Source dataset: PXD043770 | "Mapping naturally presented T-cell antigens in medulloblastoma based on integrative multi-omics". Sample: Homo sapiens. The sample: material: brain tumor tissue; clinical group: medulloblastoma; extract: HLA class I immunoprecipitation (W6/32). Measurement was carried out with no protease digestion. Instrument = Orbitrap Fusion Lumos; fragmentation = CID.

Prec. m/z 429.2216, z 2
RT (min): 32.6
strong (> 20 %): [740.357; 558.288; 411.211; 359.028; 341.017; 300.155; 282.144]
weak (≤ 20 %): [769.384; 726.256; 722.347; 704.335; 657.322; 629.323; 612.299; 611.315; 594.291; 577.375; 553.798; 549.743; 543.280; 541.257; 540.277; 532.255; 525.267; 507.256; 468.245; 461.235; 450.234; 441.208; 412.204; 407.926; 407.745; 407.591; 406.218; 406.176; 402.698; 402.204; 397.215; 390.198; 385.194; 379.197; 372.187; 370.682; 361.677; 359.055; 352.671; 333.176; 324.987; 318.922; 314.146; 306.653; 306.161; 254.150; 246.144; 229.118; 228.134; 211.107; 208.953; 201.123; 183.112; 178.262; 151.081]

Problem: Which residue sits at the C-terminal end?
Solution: It is valine (V).

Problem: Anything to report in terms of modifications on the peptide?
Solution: Modifications to report: none.

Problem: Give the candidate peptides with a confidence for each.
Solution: {"EVAPAGSQV": 0.99}

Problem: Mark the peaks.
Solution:
a2	201.123
b2-H2O	211.107
y2-H2O	228.134
b2	229.118
y2	246.144
b3-H2O	282.144
b3	300.155
y3	333.176
y4-H2O	372.187
b4-H2O	379.197
y4	390.198
internal PAGSQ	441.208
b5-H2O	450.234
y5	461.235
b5	468.245
b6-H2O	507.256
b6	525.267
y6-H2O	540.277
y6-NH3	541.257
y6	558.288
b7-H2O	594.291
y7-H2O	611.315
b7	612.299
y7	629.323
b8-H2O	722.347
b8	740.357

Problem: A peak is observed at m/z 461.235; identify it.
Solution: The peak at m/z 461.235 is y5: the last 5 residues (AGSQV), charge 1+.

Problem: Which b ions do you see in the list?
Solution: b2, b3, b5, b6, b7 and b8.

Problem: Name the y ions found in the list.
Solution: y2, y3, y4, y5, y6 and y7.

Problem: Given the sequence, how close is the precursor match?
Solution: We calculate m/z 429.2218, so the error is -0.5 ppm.